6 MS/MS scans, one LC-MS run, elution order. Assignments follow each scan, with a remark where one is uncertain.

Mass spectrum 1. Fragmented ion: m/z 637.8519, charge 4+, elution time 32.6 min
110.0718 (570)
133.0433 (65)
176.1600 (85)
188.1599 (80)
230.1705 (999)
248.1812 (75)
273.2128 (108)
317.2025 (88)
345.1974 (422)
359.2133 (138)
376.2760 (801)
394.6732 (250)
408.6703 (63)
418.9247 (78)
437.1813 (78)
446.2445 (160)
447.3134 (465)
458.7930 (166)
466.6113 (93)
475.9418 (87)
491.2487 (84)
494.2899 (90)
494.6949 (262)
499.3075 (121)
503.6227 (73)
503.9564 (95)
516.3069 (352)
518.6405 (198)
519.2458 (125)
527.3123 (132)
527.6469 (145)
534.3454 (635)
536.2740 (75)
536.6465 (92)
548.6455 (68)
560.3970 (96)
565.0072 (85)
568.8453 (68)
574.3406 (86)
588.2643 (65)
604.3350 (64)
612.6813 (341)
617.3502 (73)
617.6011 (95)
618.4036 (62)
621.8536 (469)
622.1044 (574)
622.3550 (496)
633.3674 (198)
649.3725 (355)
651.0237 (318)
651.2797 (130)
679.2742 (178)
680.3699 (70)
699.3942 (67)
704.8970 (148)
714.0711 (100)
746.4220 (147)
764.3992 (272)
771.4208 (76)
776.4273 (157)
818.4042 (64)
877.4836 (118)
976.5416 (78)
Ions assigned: 230.1705 (intact tag), 317.2025 (a1), 345.1974 (b1), 376.2760 (y1), 446.2445 (b2), 447.3134 (y2), 475.9418 (b8+++), 499.3075 (b5++), 534.3454 (y3), 568.8453 (b6-NH3++), 621.8536 (precursor-CH4SO++++), 622.1044 (precursor-CH4SO++++ iso1), 622.3550 (precursor-CH4SO++++ iso2), 633.3674 (b7-NH3++), 649.3725 (y4), 704.8970 (b8-NH3++), 764.3992 (y5), 877.4836 (y6)
Peptide call: [+229.1629]-DTPPK[+229.1629]REE[+14.0157]M[+15.9949]VLDDSAK[+229.1629] [tentative]; else [+229.1629]-DTPPK[+229.1629]RE[+14.0157]EM[+15.9949]VLDDSAK[+229.1629] [tentative]

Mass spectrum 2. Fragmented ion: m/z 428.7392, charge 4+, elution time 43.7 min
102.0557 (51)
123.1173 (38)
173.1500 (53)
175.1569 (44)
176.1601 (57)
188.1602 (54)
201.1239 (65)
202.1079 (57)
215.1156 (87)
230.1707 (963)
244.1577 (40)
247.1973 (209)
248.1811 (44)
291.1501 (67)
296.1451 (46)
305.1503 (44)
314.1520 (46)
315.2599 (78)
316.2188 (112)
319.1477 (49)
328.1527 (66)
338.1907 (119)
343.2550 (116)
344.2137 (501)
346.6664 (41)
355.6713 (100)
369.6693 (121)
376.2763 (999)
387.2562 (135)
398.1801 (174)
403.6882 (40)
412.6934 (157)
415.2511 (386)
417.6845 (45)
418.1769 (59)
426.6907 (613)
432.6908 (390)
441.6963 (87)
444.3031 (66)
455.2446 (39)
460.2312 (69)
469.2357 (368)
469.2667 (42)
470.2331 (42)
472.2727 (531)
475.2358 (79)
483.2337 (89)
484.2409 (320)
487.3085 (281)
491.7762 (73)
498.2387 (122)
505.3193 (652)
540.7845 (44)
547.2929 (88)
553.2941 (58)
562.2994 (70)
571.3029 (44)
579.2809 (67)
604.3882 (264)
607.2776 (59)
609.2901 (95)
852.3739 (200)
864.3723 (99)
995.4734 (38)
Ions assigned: 102.0557 (imm. E), 201.1239 (SL internal), 230.1707 (intact tag), 244.1577 (y2-H2O++), 316.2188 (a1), 344.2137 (b1), 376.2763 (y1), 387.2562 (a2), 415.2511 (b2), 455.2446 (b3-NH3), 472.2727 (b3), 487.3085 (y2-H2O), 505.3193 (y2), 562.2994 (y8-H2O++), 571.3029 (y8++), 604.3882 (y3), 864.3723 (b7-H2O), 995.4734 (b8)
Peptide call: [+229.1629]-NAGVEGSLIVEK[+229.1629] with a calcium ion in place of two protons (+37.947 Da) (unlocalised) [good]

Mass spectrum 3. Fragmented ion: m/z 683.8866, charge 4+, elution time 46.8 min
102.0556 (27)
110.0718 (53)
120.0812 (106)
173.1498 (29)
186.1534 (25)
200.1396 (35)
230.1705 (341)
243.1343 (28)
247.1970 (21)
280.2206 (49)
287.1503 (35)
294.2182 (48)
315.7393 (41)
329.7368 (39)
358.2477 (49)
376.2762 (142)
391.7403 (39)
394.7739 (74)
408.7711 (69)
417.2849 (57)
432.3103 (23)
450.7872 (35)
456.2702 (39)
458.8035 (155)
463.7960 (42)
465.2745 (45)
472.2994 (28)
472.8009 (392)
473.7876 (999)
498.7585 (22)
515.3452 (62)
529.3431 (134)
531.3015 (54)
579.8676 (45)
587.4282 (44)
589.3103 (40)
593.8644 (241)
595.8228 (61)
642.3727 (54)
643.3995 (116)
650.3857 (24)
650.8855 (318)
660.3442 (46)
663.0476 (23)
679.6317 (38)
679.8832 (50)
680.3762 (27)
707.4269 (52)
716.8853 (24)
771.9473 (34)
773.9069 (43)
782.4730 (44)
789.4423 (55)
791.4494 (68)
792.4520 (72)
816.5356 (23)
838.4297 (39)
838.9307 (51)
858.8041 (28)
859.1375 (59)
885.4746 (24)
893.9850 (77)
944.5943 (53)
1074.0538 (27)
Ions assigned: 102.0556 (imm. E), 120.0812 (imm. F), 230.1705 (intact tag), 243.1343 (IE internal), 294.2182 (b1++), 329.7368 (b2++), 358.2477 (b3++), 376.2762 (y1), 391.7403 (y5-NH3++), 408.7711 (b4++), 463.7960 (b5-H2O++), 465.2745 (y6-NH3++), 472.8009 (b5++), 473.7876 (y6++), 529.3431 (b6++), 531.3015 (y7++), 587.4282 (b1), 593.8644 (b7++), 595.8228 (y8++), 642.3727 (b8-NH3++), 643.3995 (y4), 650.8855 (b8++), 660.3442 (y9++), 679.6317 (precursor-NH3++++), 679.8832 (precursor-NH3++++ iso1), 707.4269 (b9++), 716.8853 (y10++), 771.9473 (b10++), 773.9069 (y11++), 782.4730 (y5-NH3), 816.5356 (b4), 838.4297 (y12++), 838.9307 (y12++ iso1), 885.4746 (b12-NH3++), 893.9850 (b12++), 944.5943 (b5)
Peptide call: [+229.1629]-K[+229.1629]AGTQIENIEEDFRN[-17.0265]GLK[+229.1629] [fair]

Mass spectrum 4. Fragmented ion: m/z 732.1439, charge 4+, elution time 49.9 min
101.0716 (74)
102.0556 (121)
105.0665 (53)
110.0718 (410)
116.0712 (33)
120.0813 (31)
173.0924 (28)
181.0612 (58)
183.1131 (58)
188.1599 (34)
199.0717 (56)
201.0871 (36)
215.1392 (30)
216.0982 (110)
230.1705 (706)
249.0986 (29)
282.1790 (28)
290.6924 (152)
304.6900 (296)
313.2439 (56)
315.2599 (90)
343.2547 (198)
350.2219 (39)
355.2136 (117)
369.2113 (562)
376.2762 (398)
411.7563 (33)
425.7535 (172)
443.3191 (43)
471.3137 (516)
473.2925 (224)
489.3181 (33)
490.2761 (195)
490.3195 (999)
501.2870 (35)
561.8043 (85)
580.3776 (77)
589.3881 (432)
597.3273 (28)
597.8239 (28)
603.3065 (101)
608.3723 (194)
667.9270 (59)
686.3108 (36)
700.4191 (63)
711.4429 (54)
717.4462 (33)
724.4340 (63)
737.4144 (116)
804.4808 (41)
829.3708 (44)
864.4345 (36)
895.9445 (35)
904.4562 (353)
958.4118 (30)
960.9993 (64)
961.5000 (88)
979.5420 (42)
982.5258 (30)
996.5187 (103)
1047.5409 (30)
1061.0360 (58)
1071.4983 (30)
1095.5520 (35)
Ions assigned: -
Peptide call: unknown

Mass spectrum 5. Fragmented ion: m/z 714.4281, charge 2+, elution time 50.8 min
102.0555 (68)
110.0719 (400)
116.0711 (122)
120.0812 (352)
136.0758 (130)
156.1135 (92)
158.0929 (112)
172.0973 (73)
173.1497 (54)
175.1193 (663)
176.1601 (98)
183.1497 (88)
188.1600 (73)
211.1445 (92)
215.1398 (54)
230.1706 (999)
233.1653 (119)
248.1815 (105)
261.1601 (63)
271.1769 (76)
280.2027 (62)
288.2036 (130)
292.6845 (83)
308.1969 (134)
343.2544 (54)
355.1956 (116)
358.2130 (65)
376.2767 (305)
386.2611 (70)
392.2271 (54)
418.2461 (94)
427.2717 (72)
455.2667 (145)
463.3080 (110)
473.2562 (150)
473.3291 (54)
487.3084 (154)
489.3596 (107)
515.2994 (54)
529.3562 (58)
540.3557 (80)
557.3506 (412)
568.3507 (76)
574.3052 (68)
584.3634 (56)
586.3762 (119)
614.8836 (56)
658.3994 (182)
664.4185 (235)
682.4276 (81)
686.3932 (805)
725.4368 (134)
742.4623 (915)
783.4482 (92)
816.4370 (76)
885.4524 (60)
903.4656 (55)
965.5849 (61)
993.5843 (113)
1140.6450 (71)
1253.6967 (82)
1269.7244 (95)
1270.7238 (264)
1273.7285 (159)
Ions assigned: 102.0555 (imm. E), 120.0812 (imm. F), 158.0929 (y1-NH3), 175.1193 (y1), 183.1497 (PI-CO internal), 211.1445 (PI internal), 230.1706 (intact tag), 233.1653 (IF-CO internal), 261.1601 (IF internal), 271.1769 (y2-NH3), 288.2036 (y2), 308.1969 (PPI internal), 358.2130 (PIF internal), 392.2271 (b4++), 418.2461 (y3-NH3), 455.2667 (PPIF internal), 529.3562 (a2), 557.3506 (b2), 568.3507 (PPIFI internal), 658.3994 (a3), 686.3932 (b3), 725.4368 (y6-NH3), 742.4623 (y6), 783.4482 (b4), 965.5849 (a6), 993.5843 (b6), 1140.6450 (b7)
Peptide call: [+229.1629]-VK[+100.0160]EPPIFIR [good]
Backbone bonds with an ion: 6 of 8

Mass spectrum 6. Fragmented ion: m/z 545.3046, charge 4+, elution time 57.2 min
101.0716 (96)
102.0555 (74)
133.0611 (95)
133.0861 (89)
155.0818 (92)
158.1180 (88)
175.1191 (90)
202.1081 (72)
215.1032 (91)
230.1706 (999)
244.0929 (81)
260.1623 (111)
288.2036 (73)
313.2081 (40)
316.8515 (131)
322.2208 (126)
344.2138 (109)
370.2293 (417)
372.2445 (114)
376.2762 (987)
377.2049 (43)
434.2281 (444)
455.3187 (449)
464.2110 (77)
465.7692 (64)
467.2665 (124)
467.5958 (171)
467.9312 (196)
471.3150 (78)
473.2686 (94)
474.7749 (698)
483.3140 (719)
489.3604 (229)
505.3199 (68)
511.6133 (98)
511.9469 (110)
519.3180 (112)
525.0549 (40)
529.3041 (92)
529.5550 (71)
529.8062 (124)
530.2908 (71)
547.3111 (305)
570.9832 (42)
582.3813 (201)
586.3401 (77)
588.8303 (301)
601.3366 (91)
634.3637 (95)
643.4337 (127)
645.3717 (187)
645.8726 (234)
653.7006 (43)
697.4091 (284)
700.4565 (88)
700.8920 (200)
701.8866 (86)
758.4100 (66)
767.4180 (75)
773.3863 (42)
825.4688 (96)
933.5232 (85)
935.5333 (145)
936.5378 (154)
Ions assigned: 101.0716 (imm. Q), 230.1706 (intact tag), 322.2208 (y4++), 370.2293 (b2-CH4SO), 376.2762 (y1), 377.2049 (b1), 434.2281 (b2), 483.3140 (b3-CH4SO), 489.3604 (y2), 519.3180 (a3), 529.3041 (b3-H2O), 530.2908 (y8-H2O++), 547.3111 (b3), 582.3813 (b4-CH4SO), 588.8303 (y9++), 643.4337 (y4), 645.3717 (y10++), 645.8726 (y10++ iso1), 697.4091 (b5-CH4SO), 700.4565 (y5), 700.8920 (y11-NH3++), 825.4688 (b6-CH4SO)
Peptide call: [+229.1629]-M[+15.9949]GLVDQLVEPLGPGIK[+229.1629] plus a calcium ion in place of two protons (+37.947 Da), site not determined [good]

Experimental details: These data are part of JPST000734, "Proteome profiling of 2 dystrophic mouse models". Origin (species): Mus musculus. Sample conditions: strain: C57BL/6 background; material: tibialis anterior muscle; health: mixed: healthy and Duchenne muscular dystrophy models; time: 16 weeks of age; multiplexed genotypes: wild type, mdx, mdx52 (3 mice each); fraction: IEF fraction 54. The digest was prepared with trypsin. The instrument in this experiment was Q Exactive; ions were fragmented by HCD.